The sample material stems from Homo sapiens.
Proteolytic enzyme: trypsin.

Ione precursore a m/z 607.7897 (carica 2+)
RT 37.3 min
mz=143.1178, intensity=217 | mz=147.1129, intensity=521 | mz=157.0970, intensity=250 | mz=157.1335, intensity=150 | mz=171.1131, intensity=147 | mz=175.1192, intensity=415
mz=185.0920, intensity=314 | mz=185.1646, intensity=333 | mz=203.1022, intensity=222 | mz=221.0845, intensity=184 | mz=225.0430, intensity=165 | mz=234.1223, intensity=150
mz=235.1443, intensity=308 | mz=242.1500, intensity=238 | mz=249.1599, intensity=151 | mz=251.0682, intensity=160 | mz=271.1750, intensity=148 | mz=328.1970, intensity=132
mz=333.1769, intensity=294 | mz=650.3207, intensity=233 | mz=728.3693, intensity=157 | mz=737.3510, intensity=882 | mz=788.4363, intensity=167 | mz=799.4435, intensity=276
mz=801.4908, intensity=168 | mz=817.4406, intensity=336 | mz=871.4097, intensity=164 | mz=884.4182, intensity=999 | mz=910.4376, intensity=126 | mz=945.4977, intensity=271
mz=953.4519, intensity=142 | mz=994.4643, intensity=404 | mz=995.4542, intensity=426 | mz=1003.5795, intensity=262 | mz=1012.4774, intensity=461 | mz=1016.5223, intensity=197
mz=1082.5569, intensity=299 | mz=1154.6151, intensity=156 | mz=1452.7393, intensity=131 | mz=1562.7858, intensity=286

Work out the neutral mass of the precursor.
(m/z − 1.00728) × 2 = 1213.565 Da.

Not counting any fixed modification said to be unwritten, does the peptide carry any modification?
No modifications to list.

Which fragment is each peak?
143.1178,internal LG-28
147.1129,y_1
171.1131,internal LG
185.0920,b_2-18
203.1022,b_2
333.1769,y_3
650.3207,y_6
737.3510,y_7
884.4182,y_8
994.4643,y_9-18
995.4542,y_9-17
1012.4774,y_9

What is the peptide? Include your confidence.
TTQFSCTLGEK
Assignment confidence: secure

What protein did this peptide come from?
Fatty acid-binding protein 5 (FABP5, Q01469), residues 62 to 72.

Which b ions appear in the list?
b2.